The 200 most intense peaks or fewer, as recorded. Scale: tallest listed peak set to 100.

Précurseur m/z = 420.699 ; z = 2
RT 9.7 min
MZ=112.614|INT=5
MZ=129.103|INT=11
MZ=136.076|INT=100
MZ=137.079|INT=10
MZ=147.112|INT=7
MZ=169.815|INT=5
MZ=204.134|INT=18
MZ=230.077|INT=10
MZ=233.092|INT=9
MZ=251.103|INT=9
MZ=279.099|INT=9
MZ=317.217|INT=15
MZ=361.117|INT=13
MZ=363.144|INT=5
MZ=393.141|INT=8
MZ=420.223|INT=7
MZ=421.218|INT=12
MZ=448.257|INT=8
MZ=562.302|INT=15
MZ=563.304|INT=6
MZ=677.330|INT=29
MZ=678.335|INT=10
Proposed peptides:
- YDNMIGK (confidence 99%)
Modified residues: none | Molecular formula: C36H57N9O12S | Calculated mass: 839.3847 Da | Share of listed intensity explained: 86% | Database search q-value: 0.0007 | Organism: Eubacterium maltosivorans
Fragment annotation: 136.076: Imm-Y | 677.330: y6 | 204.134: y2 | 562.302: y5 | 317.217: y3 | 361.117: internal DNM | 129.103: y1-H2O | 678.335: y6 isotope | 230.077: internal DN | 137.079: Imm-Y isotope | 251.103: a2 | 279.099: b2 | 393.141: b3 | 448.257: y4 | 147.112: y1 | 563.304: y5 isotope

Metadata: The sample derives from Eubacterium maltosivorans. Recorded for this sample: material: cells; medium: basal medium with 2.5 g/L peptone and 2.5 g/L yeast extract; treatment: carnitine; dose: 20 mM; time: late exponential phase. Protease used: trypsin. MS2 spectra: HCD, acquired on Orbitrap Exploris 480.